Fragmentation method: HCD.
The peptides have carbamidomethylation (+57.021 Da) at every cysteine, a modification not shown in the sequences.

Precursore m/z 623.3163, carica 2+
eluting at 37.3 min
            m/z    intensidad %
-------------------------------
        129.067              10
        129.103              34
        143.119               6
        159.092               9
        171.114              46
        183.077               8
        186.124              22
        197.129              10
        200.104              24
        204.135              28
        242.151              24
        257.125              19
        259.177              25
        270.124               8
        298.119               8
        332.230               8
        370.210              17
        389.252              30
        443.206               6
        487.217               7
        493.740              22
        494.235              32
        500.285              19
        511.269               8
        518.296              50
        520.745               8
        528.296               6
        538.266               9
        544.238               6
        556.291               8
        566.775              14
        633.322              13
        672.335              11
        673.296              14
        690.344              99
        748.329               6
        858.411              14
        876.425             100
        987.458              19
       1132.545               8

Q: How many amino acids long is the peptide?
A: Length: 12 residues.

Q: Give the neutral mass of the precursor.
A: Applying (m/z − 1.00728) × 2 yields 1244.618 Da.

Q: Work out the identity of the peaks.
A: 876.425 = y8, 690.344 = y7, 518.296 = y5, 171.114 = b2, 129.103 = y1-H2O, 494.235 = y9-NH3++, 389.252 = y4, 204.135 = y2, 200.104 = int(AQ), 242.151 = b3, 493.740 = y9-H2O++, 186.124 = y2-H2O, 257.125 = int(GAQ), 987.458 = y9-NH3, 500.285 = y5-H2O, 370.210 = b4, 858.411 = y8-H2O, 566.775 = y11++, 633.322 = y6, 672.335 = y7-H2O, 129.067 = int(GA), 159.092 = imm. W, 538.266 = y10++, 332.230 = y3, 556.291 = b5, 1132.545 = y11, 443.206 = int(GAQW), 143.119 = a2, 528.296 = a5

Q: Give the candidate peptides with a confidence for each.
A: {"LGAQWGDEGKGK": 0.99}

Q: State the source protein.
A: Adenylosuccinate synthetase isozyme 2 (ADSS2, P30520), residues 34 to 45 (other genes whose proteins hold it: 1).

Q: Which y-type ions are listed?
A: y2, y3, y4, y5, y6, y7, y8, y10 and y11.

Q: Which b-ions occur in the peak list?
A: b2, b3, b4 and b5.